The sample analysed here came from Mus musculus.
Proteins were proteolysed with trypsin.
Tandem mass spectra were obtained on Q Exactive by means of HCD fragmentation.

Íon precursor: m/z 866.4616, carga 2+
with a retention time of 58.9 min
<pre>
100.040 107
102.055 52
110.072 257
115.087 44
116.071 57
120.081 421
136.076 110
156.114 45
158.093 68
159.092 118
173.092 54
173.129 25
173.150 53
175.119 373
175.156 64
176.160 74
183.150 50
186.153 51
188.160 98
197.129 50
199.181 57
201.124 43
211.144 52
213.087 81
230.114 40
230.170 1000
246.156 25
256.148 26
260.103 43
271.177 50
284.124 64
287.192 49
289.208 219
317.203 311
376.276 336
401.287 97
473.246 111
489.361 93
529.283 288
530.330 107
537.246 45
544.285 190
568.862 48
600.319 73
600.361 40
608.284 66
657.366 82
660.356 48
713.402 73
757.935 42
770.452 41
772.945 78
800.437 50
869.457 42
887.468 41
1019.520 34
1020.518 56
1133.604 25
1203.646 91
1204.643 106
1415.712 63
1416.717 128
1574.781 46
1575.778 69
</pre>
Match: [TMT6plex]-SPDALSSWEELLR (confident)
Modified residues: a TMT 6/10/11-plex tag on the N-terminus
Error: +2.6 ppm
Intensity explained: 49%
Bonds covered: 9 of 12
Protein: Pre-B-cell leukemia transcription factor-interacting protein 1 (Pbxip1, Q3TVI8)
Position in protein: 563-575
Taxon: Mus musculus
Precursor neutral mass: 1730.909 Da
Peptide ends: one end was not made by the enzyme
Annotated peaks: 175.119 [y1] | 401.287 [y3] | 530.330 [y4] | 1019.520 [y8] | 1203.646 [y10] | 1415.712 [y12] | 317.203 [b1] | 529.283 [b3] | 600.319 [b4] | 713.402 [b5] | 800.437 [b6] | 887.468 [b7] | 158.093 [y1-NH3] | 271.177 [y2-NH3] | 869.457 [b7-H2O] | 289.208 [a1] | 284.124 [internal PDA] | 102.055 [immonium E] | 159.092 [immonium W] | 230.170 [tag ion] | 1204.643 [y10 13C]